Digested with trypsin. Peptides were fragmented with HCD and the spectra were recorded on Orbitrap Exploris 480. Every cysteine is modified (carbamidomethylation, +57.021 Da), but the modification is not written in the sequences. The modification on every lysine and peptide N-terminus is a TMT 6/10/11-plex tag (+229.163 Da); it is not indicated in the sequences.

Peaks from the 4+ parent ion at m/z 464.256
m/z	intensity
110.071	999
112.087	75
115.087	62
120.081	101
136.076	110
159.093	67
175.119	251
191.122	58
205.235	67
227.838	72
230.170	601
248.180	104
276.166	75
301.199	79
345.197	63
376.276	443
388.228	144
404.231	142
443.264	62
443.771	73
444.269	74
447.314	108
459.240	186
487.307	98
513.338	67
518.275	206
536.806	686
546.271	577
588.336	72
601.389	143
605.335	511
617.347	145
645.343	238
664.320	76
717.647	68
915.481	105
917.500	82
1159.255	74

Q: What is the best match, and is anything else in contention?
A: DNSVHWERPQK (99%)

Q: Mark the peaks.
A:
* 376.276 = y1
* 601.389 = y3
* 301.199 = y3^2+
* 443.771 = y5^2+
* 536.806 = y6^2+
* 605.335 = y7^2+
* 345.197 = b1
* 459.240 = b2
* 546.271 = b3
* 645.343 = b4
* 487.307 = y2-NH3
* 518.275 = a3
* 617.347 = a4
* 110.071 = H immonium
* 112.087 = R-NH3 immonium
* 159.093 = W immonium
* 230.170 = cleaved tag
* 444.269 = y5^2+ iso1

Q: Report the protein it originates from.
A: Alpha-2-macroglobulin (A2M, P01023), residues 1178 to 1188.

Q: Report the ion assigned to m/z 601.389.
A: What appears at m/z 601.389 is y3, namely the last 3 residues (PQK), charge 1+.